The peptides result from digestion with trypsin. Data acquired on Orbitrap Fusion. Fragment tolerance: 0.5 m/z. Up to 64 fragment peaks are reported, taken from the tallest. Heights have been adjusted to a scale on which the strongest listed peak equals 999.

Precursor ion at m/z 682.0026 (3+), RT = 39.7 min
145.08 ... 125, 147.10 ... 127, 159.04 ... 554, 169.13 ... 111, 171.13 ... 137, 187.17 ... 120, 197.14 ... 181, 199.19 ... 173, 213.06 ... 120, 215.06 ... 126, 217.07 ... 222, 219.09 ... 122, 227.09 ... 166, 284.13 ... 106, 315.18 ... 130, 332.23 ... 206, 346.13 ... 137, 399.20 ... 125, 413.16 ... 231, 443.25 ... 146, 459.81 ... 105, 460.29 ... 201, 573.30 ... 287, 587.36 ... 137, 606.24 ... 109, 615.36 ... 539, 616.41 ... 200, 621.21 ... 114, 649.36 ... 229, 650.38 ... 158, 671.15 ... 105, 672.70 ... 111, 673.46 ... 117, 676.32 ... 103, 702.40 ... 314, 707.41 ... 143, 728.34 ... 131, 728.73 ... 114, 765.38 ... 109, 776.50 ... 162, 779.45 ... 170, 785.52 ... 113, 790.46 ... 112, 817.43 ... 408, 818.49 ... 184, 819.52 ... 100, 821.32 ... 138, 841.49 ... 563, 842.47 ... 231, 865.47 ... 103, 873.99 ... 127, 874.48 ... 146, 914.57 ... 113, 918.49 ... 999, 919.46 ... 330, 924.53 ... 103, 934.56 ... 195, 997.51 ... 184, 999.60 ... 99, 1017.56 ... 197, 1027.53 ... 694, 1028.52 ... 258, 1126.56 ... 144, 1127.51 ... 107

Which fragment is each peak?
y1 (147.10), y3 (332.23), y4 (460.29), y5 (573.30), y6 (702.40), y7 (817.43), y8 (918.49), y8++ (459.81), y9 (1017.56), b3++ (187.17), b5 (615.36), b7 (841.49), b8 (1027.53), b9 (1126.56), y3-NH3 (315.18), y4-NH3 (443.25), a5 (587.36), parent-H2O+++ (676.32), imm W (159.04), b5 isotope (616.41), y7 isotope (818.49), b7 isotope (842.47), y8 isotope (919.46), b8 isotope (1028.52), b9 isotope (1127.51)

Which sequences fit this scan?
1. KEDEIPEWVTDEIQNAK, probability 0.99